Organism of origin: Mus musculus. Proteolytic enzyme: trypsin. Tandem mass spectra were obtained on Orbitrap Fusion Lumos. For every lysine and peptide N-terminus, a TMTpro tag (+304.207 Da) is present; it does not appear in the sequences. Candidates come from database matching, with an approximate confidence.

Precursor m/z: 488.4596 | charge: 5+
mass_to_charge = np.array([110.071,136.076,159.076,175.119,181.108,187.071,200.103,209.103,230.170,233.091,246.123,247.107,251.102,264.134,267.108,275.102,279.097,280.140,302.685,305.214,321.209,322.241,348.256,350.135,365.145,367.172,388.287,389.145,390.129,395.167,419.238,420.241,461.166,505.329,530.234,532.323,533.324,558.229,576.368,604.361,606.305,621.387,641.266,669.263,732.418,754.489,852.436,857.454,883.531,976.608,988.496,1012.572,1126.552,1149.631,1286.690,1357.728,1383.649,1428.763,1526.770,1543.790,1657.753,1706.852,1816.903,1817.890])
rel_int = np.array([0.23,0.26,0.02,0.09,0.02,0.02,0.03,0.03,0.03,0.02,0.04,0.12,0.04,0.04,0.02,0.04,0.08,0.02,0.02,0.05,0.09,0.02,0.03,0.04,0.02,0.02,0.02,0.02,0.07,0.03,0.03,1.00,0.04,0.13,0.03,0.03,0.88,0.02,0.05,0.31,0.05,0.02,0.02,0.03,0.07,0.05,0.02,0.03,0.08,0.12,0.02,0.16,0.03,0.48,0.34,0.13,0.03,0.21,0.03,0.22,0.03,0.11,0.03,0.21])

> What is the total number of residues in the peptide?
The peptide has 15 residues.

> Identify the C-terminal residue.
R, that is, arginine.

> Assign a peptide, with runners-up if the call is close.
DLAQYDAAHHEEFKR
Certainty: 99%

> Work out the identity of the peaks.
175.12 y1; 754.49 y3; 883.53 y4; 1012.57 y5; 1149.63 y6; 1286.69 y7; 1357.73 y8; 1428.76 y9; 1543.79 y10; 1706.85 y11; 420.24 b1; 533.32 b2; 604.36 b3; 732.42 b4; 1526.77 y10-17; 1816.90 y12-18; 1817.89 y12-17; 505.33 a2; 576.37 a3; 159.08 internal DA-28; 181.11 internal AH-28; 187.07 internal DA; 200.10 internal AQ; 209.10 internal AH; 251.10 internal YD-28; 267.11 internal HE; 279.10 internal YD; 280.14 internal AAH; 350.14 internal YDA; 395.17 internal DAAH; 110.07 Imm-H; 136.08 Imm-Y; 305.21 intact tag

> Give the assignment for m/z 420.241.
Peak at m/z 420.241, assigned b1: the first residue (D), charge 1+.

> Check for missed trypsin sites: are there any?
1, located after K14.

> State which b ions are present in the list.
b1, b2, b3 and b4.

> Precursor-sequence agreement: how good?
Expected m/z 488.4600; deviation -0.8 ppm.